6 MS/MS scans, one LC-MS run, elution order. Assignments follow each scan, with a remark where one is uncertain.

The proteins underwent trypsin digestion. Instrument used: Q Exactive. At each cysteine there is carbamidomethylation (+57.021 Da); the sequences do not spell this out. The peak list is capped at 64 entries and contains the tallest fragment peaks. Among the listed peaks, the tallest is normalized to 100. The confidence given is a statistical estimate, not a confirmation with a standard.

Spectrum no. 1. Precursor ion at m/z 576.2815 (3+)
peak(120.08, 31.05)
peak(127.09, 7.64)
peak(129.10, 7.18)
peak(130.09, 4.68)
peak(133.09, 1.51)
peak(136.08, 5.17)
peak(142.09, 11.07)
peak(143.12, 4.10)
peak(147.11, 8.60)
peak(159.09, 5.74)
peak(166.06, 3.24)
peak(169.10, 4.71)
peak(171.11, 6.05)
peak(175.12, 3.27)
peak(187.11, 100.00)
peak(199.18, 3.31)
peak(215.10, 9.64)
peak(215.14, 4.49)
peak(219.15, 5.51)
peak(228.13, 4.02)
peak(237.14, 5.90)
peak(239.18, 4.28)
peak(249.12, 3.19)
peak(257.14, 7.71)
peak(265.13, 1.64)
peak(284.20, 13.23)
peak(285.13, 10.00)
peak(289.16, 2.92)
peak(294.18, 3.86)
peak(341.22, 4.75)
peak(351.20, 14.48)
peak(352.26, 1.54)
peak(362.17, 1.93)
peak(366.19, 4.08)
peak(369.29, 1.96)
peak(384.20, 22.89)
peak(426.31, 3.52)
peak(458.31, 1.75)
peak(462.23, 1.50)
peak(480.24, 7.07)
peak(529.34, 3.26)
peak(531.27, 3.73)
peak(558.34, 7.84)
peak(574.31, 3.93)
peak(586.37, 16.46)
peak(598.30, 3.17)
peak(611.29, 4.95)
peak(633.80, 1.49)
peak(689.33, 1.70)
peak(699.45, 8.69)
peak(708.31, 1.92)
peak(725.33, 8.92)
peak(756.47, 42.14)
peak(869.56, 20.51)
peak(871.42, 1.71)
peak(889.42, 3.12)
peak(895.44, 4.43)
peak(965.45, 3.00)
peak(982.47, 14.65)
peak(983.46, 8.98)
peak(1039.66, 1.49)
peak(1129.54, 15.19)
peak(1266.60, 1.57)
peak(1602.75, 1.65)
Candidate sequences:
1. DVFVHFSGLNMEGFK [99%]
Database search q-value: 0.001
Observed mass: 1725.823 Da
Fragment matches:
* 120.08 = imm. F
* 129.10 = y1-H2O
* 130.09 = y1-NH3
* 143.12 = int(GL-CO)
* 147.11 = y1
* 171.11 = int(GL)
* 187.11 = a2
* 215.10 = b2
* 228.13 = int(LN)
* 237.14 = int(VH)
* 257.14 = int(HF-CO)
* 285.13 = int(HF)
* 294.18 = y2
* 351.20 = y3
* 362.17 = b3
* 384.20 = int(FVH)
* 462.23 = y4-H2O
* 480.24 = y4
* 531.27 = int(FVHF)
* 598.30 = b5
* 611.29 = y5
* 633.80 = y11^2+
* 708.31 = y6-NH3
* 725.33 = y6
* 871.42 = b8-H2O
* 889.42 = b8
* 895.44 = y8
* 965.45 = y9-NH3
* 982.47 = y9
* 1129.54 = y10
* 1266.60 = y11

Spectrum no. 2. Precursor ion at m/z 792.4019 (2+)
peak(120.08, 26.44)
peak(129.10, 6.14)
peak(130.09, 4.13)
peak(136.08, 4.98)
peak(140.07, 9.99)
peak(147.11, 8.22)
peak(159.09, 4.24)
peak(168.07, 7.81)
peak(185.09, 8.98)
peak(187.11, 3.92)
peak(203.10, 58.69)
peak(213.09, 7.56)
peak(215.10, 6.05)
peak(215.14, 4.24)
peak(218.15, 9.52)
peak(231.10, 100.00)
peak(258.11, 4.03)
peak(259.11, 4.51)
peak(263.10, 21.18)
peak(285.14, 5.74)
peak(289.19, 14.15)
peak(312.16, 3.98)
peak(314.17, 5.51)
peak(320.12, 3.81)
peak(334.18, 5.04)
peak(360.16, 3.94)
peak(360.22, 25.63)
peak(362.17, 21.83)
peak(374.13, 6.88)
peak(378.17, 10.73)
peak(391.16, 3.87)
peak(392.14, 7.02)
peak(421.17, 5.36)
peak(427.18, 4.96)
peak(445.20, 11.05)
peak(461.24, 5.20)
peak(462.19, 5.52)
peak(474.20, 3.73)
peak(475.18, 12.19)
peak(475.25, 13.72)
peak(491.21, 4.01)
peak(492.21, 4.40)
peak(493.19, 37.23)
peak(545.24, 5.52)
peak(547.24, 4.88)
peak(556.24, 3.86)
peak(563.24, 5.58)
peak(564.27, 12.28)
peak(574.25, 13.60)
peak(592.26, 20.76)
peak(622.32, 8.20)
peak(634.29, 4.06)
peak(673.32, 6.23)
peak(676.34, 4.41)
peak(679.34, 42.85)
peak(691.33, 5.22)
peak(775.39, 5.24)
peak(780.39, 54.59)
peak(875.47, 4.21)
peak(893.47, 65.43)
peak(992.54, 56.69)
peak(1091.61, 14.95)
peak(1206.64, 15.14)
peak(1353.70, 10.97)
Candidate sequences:
1. FDVETVIADSNFVK [65%]
2. FDVETIVADSNFVK [10%]
3. something else [25%]
Observed mass: 1582.789 Da
Fragment matches for the first candidate:
* 120.08 = imm. F
* 129.10 = y1-H2O
* 130.09 = y1-NH3
* 147.11 = y1
* 263.10 = b2
* 334.18 = a3
* 362.17 = b3
* 491.21 = b4
* 564.27 = a5
* 574.25 = b5-H2O
* 592.26 = b5
* 673.32 = b6-H2O
* 691.33 = b6
* 780.39 = y7
* 893.47 = y8
* 992.54 = y9

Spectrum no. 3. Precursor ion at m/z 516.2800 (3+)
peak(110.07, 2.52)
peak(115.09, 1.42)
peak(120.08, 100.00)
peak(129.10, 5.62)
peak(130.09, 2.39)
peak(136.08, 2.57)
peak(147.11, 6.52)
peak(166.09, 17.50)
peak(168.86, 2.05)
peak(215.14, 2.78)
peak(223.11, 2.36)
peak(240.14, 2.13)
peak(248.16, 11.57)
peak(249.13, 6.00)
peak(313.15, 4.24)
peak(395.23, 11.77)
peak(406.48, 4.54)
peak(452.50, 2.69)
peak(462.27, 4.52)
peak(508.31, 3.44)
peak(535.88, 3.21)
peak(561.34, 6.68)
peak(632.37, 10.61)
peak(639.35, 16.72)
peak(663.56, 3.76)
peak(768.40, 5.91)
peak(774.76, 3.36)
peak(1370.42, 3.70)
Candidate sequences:
1. KYVIGAFEMLFTK [90%]
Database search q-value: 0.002
Observed mass: 1545.818 Da
Fragment matches:
* 120.08 = imm. F
* 129.10 = y1-H2O
* 130.09 = y1-NH3
* 136.08 = imm. Y
* 147.11 = y1
* 248.16 = y2
* 249.13 = int(FT)
* 395.23 = y3
* 508.31 = y4
* 561.34 = b5
* 632.37 = b6
* 639.35 = y5
* 768.40 = y6

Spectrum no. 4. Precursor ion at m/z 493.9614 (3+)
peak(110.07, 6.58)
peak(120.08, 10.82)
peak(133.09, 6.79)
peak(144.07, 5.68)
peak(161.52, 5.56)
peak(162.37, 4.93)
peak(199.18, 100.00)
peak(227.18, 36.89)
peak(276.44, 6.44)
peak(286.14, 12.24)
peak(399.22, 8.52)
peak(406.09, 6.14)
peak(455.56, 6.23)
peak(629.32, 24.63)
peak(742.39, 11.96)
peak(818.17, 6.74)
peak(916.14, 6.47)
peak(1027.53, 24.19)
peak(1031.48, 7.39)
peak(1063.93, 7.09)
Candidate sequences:
1. LLLLGDILYHGPR [90%]
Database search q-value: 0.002
Observed mass: 1478.862 Da
Fragment matches:
* 110.07 = imm. H
* 199.18 = a2
* 227.18 = b2
* 286.14 = int(LGD)
* 399.22 = int(LLGD)
* 629.32 = y5
* 742.39 = y6
* 1027.53 = y9

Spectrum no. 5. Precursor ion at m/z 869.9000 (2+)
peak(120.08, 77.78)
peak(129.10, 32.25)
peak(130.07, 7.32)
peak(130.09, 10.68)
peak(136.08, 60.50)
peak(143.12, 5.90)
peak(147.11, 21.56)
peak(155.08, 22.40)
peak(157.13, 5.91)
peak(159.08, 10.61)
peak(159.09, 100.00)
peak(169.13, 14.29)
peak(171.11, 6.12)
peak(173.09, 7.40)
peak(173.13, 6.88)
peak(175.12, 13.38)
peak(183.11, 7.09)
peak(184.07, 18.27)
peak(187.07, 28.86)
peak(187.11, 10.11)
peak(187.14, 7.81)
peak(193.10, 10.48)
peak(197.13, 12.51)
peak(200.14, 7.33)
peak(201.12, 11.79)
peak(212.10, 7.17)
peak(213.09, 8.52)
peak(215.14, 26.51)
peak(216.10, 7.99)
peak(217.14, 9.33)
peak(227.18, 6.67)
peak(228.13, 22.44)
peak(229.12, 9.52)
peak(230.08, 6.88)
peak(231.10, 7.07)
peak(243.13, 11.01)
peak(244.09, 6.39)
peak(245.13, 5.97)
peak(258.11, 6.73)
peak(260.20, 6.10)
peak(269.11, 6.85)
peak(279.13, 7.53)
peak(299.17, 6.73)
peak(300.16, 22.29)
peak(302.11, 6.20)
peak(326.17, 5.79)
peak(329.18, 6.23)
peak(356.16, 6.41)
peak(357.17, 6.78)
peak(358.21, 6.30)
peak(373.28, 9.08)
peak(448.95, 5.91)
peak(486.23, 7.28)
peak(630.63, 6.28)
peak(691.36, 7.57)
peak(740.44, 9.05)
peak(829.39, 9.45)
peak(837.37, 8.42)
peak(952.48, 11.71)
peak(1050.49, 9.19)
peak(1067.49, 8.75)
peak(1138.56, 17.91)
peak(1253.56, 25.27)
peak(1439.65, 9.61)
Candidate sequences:
1. DALWDAFNDYHMIK [99%]
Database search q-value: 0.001
Observed mass: 1737.785 Da
Fragment matches:
* 120.08 = imm. F
* 129.10 = y1-H2O
* 130.09 = y1-NH3
* 136.08 = imm. Y
* 147.11 = y1
* 159.08 = a2
* 159.09 = imm. W
* 187.07 = b2
* 230.08 = int(ND)
* 260.20 = y2
* 269.11 = int(HM)
* 300.16 = b3
* 302.11 = int(WD)
* 486.23 = b4
* 691.36 = y5
* 1050.49 = y8-NH3
* 1067.49 = y8
* 1253.56 = y10
* 1439.65 = y11

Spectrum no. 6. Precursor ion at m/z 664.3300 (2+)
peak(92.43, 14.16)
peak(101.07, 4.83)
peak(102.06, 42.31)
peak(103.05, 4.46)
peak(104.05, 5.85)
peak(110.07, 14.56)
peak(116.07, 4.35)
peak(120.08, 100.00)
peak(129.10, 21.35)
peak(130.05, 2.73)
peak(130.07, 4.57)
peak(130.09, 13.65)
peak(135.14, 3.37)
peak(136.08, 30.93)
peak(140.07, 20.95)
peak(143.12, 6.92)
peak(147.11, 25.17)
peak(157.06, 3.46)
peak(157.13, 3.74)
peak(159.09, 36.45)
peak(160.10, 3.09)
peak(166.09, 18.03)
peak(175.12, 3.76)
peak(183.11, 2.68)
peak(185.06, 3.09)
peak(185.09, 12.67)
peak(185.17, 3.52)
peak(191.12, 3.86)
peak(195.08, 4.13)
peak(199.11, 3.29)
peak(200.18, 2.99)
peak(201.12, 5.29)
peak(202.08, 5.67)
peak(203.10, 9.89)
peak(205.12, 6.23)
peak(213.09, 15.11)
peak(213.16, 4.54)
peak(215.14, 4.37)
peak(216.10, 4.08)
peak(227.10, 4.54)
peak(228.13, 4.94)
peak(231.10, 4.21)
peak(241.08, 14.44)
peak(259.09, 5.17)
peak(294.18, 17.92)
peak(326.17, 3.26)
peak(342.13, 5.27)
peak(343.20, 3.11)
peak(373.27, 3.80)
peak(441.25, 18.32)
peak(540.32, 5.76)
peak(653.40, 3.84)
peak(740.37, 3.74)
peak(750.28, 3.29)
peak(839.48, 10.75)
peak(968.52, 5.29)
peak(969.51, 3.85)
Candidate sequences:
1. ETEEWLVFFK [98%]
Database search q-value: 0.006
Observed mass: 1326.645 Da
Fragment matches:
* 102.06 = a1
* 120.08 = imm. F
* 129.10 = y1-H2O
* 130.09 = y1-NH3
* 147.11 = y1
* 159.09 = imm. W
* 160.10 = imm. W isotope
* 185.17 = int(LV-CO)
* 203.10 = a2
* 213.09 = b2-H2O
* 213.16 = int(LV)
* 231.10 = b2
* 241.08 = int(EE-H2O)
* 259.09 = int(EE)
* 294.18 = y2
* 342.13 = b3-H2O
* 441.25 = y3
* 540.32 = y4
* 653.40 = y5
* 839.48 = y6
* 968.52 = y7